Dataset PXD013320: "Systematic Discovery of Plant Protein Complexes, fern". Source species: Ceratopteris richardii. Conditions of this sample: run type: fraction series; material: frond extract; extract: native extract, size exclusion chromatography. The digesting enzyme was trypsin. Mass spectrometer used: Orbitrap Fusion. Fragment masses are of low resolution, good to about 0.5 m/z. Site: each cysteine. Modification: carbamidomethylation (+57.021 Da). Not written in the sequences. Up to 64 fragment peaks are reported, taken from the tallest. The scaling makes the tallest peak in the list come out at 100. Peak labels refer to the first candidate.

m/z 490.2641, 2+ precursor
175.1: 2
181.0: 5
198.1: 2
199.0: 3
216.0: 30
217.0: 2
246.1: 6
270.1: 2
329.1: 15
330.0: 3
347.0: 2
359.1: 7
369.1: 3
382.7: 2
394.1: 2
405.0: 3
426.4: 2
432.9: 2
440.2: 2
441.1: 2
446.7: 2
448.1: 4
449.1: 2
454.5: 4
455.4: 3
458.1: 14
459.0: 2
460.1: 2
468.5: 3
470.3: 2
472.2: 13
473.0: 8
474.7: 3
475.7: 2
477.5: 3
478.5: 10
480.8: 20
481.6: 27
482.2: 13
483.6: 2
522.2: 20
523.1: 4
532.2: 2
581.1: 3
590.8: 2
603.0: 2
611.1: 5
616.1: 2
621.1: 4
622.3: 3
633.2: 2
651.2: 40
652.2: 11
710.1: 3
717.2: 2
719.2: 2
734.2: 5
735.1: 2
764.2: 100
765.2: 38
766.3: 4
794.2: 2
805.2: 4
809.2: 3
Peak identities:
- b2-NH3, 199.0
- b2, 216.0
- y2, 246.1
- b3, 329.1
- y3, 359.1
- b4-H2O, 440.2
- b4, 458.1
- b4 iso1, 459.0
- p-H2O²⁺, 480.8
- p-NH3²⁺, 482.2
- y4, 522.2
- y4 iso1, 523.1
- b5, 621.1
- y5-H2O, 633.2
- y5, 651.2
- y5 iso1, 652.2
- b6, 734.2
- b6 iso1, 735.1
- y6, 764.2
- y6 iso1, 765.2
- b7, 805.2
What it could be:
- SQLEYIAR - firm
Mods: none
Elemental formula: C43H70N12O14
Theoretical neutral mass: 978.5134 Da
Error: +0.2 ppm
Bond coverage: 6 of 7
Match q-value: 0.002
Order taken from the database: S1-Q2